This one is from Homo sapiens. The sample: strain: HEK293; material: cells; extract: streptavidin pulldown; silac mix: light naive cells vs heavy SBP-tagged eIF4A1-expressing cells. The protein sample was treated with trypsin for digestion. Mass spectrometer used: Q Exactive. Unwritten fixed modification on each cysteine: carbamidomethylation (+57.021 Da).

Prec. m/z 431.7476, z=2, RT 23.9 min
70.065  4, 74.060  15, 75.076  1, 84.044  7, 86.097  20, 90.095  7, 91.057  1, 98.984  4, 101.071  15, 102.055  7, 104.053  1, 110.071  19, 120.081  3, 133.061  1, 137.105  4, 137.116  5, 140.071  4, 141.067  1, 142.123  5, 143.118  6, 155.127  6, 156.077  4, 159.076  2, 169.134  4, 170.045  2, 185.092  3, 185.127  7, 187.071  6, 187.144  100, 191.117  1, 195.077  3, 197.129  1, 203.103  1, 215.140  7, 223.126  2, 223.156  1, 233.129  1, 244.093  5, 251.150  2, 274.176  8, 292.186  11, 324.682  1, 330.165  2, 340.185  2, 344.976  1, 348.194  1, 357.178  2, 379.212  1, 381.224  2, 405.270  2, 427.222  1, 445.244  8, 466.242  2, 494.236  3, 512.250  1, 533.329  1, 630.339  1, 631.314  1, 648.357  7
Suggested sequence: TIDQIHK(+8.01), probability 90%
Mods: a heavy SILAC label on K7 | Chemical formula: C31[13C]6H63N9[15N]2O12 | Explained intensity: 70% | Bond coverage: 6 of 6 | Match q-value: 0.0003 | Protein match: Eukaryotic translation initiation factor 4 gamma 1 (EIF4G1, Q04637) | Order not shown by the fragments: none
Fragment annotation: 187.144: a_2, 86.097: imm. L/I, 110.071: imm. H, 101.071: imm. Q, 74.060: a_1, 292.186: y_2, 274.176: y_2-H2O, 84.044: imm. Q-NH3, 648.357: y_5, 215.140: b_2, 155.127: y_1, 137.116: y_1-H2O, 244.093: int(DQ), 494.236: int(DQIH), 251.150: int(IH), 405.270: y_3, 330.165: b_3, 357.178: int(IDQ), 381.224: y_6++, 533.329: y_4, 223.156: int(IH-CO), 379.212: int(QIH), 197.129: b_2-H2O, 324.682: y_5++